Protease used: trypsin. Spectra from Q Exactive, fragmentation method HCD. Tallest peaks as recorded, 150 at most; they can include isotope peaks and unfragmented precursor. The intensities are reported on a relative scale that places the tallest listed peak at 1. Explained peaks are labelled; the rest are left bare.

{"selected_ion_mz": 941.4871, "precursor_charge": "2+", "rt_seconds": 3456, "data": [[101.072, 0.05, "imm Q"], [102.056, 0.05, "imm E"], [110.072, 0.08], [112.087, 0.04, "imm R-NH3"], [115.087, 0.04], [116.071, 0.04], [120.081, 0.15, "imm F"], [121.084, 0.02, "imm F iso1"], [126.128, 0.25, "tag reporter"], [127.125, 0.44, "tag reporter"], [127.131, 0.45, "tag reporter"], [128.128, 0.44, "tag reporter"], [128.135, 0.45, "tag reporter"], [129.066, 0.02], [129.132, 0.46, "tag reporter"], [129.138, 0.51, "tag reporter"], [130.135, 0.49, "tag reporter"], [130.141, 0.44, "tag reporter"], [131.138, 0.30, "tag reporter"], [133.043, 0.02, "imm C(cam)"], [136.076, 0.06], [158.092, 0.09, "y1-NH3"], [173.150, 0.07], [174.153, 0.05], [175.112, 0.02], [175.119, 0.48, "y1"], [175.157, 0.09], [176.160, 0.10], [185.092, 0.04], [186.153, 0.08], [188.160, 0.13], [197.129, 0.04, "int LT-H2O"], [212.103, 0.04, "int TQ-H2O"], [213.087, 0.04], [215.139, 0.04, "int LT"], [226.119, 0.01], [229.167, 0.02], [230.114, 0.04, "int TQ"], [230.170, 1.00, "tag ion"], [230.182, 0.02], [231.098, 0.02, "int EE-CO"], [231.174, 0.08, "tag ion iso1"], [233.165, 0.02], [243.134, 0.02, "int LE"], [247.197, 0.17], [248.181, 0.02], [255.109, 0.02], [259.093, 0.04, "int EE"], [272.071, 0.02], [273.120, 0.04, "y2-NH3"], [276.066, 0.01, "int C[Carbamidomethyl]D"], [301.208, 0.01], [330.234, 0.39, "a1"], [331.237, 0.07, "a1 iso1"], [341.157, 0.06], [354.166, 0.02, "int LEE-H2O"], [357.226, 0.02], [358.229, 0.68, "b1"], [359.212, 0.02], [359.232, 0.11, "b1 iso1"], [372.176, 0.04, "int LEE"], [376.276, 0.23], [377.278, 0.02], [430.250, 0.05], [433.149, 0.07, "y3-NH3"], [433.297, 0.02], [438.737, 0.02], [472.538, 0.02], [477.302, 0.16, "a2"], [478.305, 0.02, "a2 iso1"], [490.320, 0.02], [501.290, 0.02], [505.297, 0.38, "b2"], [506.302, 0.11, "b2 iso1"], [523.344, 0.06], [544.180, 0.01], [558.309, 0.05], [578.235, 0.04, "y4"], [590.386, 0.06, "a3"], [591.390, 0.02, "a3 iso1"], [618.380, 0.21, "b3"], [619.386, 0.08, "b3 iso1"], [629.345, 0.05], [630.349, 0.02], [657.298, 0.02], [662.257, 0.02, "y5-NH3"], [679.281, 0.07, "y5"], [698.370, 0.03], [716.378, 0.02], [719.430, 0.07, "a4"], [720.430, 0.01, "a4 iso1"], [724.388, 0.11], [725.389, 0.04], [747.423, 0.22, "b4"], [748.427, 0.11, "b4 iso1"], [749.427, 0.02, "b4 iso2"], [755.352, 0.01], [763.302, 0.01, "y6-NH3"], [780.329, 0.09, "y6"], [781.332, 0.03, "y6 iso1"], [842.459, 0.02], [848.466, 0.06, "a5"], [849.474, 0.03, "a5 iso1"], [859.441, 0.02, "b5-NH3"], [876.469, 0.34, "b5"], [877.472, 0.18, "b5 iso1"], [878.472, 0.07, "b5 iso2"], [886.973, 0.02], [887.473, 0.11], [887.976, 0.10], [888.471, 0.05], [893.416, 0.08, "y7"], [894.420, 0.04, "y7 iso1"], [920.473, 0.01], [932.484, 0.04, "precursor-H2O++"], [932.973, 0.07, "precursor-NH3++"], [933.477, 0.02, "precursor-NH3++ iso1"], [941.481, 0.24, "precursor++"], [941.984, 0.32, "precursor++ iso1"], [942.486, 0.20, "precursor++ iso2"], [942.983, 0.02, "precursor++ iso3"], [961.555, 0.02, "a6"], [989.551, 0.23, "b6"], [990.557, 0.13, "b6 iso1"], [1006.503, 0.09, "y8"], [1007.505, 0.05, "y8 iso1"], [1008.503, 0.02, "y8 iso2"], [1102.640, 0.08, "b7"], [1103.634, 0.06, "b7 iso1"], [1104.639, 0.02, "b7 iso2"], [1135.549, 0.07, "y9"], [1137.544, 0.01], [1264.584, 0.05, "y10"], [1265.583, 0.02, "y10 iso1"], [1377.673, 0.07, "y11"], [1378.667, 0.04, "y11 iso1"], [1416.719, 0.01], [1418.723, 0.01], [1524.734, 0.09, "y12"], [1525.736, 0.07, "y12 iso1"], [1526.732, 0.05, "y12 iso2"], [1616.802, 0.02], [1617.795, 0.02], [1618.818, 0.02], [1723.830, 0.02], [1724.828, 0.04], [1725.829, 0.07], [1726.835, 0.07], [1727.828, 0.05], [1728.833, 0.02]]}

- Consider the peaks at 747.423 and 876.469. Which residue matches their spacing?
  The match is glutamate (E): gap 129.046, residue mass 129.043.

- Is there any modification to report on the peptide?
  Yes, this peptide carries a TMT 6/10/11-plex tag on the N-terminus and carbamidomethylation on C11.

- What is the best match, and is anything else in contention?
  [TMT6plex]-QFLEELLTTQC[Carbamidomethyl]DR
Est. probability: 0.99

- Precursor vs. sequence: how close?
  Calc. m/z 941.4825, error +4.9 ppm.

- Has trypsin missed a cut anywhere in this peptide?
  No site was missed.